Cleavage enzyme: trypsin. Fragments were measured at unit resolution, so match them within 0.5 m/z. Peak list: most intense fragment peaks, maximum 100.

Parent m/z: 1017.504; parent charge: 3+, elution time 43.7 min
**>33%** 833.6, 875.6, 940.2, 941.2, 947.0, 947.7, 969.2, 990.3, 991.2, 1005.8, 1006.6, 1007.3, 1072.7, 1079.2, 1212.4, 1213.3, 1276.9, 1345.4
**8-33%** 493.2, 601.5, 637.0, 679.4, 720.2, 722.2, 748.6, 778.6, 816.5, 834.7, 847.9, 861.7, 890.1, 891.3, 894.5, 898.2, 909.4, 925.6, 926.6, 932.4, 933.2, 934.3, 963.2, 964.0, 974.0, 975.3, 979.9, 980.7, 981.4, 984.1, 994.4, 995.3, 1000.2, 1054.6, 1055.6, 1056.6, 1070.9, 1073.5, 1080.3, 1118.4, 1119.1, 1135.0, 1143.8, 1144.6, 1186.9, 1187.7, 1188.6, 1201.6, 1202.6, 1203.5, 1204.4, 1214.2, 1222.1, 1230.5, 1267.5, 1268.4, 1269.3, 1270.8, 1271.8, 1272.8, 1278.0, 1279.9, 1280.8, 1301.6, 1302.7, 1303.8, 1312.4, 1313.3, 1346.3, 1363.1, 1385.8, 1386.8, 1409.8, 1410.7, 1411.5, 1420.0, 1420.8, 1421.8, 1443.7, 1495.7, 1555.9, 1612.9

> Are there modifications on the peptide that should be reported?
None.

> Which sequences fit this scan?
  IVNTAEHELGHALGLGHNDQQHSVMQSK	99%

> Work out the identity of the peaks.
493.2 = y4+, 601.5 = b11++, 637.0 = b12++, 679.4 = y6+, 722.2 = b14++, 748.6 = y13++, 778.6 = b15++, 816.5 = y7+, 833.6 = y15++, 875.6 = b17++, 890.1 = y16++, 894.5 = b8+, 925.6 = y17++, 932.4 = b18++, 940.2 = b26+++, 947.0 = y26+++, 969.2 = b27+++, 990.3 = b19++, 994.4 = y18++, 1007.3 = b9+, 1072.7 = y9+, 1073.5 = y9+ isotope, 1079.2 = y20++, 1118.4 = b21++, 1143.8 = y21++, 1186.9 = b22++, 1201.6 = b11+, 1212.4 = y22++, 1276.9 = y23++, 1279.9 = b24++, 1301.6 = y11+, 1302.7 = y11+ isotope, 1312.4 = y24++, 1345.4 = b25++, 1385.8 = b13+, 1386.8 = b13+ isotope, 1420.0 = y26++, 1495.7 = y13+, 1555.9 = b15+, 1612.9 = b16+

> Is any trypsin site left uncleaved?
No, none.

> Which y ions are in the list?
y4, y6, y7, y9, y11, y13, y15, y16, y17, y18, y20, y21, y22, y23, y24 and y26.